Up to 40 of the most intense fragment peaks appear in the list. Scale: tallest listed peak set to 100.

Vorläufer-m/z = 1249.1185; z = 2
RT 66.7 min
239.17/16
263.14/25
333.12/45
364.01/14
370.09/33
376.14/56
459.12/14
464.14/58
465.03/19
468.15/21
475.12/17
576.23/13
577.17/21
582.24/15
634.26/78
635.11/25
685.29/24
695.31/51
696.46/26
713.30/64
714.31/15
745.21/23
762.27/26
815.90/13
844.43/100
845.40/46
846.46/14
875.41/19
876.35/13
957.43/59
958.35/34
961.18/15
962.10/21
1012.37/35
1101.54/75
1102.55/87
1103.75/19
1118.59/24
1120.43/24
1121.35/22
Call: FDLVTHMIYEFPELQGIMGEK
Estimated confidence: 0.99
Modifications: none; Mass error: +6.2 ppm; Bonds covered: 15 of 20; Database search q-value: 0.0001; Species: Bacillus subtilis; Order not shown by the fragments: F1-D2, E10-F11, P12-E13, G19-K21
Marked peaks: 333.12 y3, 464.14 y4, 577.17 y5, 634.26 y6, 762.27 y7, 875.41 y8, 1101.54 y10, 1012.37 y17²⁺, 263.14 b2, 376.14 b3, 475.12 b4, 576.23 b5, 713.30 b6, 844.43 b7, 957.43 b8, 1120.43 b9, 745.21 y7-NH3, 695.31 b6-H2O, 685.29 a6, 465.03 y4+i, 635.11 y6+i, 696.46 b6-H2O+i, 714.31 b6+i, 845.40 b7+i, 876.35 y8+i, 958.35 b8+i

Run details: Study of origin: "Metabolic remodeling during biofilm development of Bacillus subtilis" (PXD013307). Source species: Bacillus subtilis subsp. subtilis NCIB 3610 = ATCC 6051 = DSM 10. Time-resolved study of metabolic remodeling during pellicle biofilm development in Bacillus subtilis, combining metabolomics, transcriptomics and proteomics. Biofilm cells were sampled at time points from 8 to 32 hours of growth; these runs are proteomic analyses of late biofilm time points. Conditions of this sample: strain: NCIB 3610; material: pellicle biofilm cells; time: 32 h. Proteolysis: trypsin. The peptide ions were fragmented by HCD. Fragment masses are of low resolution, good to about 0.5 m/z.